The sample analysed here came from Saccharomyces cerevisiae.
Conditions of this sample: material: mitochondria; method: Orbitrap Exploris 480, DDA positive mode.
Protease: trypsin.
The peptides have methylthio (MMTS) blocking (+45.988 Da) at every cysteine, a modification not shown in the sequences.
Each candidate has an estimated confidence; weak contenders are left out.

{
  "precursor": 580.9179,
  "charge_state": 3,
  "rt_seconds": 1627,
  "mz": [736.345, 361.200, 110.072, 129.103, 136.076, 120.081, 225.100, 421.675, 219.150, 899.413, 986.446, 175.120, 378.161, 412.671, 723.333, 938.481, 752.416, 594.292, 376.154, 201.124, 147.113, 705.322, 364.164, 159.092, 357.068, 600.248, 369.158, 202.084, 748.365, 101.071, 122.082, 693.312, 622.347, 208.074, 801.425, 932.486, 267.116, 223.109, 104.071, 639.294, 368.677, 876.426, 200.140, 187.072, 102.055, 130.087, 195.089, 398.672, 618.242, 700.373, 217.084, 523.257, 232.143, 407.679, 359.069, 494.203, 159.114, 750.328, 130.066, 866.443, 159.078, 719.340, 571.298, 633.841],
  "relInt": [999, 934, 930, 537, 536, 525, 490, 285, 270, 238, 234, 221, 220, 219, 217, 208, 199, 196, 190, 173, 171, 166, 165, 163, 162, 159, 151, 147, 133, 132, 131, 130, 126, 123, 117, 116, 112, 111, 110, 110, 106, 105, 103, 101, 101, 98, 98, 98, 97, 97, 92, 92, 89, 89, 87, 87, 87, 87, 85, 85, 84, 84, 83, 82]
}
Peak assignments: {"102.055": "imm E", "110.072": "imm H", "136.076": "imm Y", "159.092": "imm W", "175.120": "y1", "225.100": "b2", "361.200": "y2", "368.677": "y5++", "369.158": "b6-H2O++", "376.154": "int. PYD", "378.161": "b6++", "412.671": "b7-H2O++", "421.675": "b7++", "494.203": "b8-H2O++", "600.248": "b5-H2O", "639.294": "y4", "736.345": "y5", "750.328": "y11-NH3++", "899.413": "y6", "986.446": "y7"}
Peptide: SHEYTHSYPYDWR (0.99)
Modifications: none; Chemical formula: C80H101N21O24; Calculated mass: 1739.7328 Da; Error: -0.6 ppm; Matched intensity: 51%; Backbone bonds with an ion: 7 of 12; Neutral mass: 1739.732 Da; Order not fixed by the main ion series: S1-H2, E3-H6, Y10-D11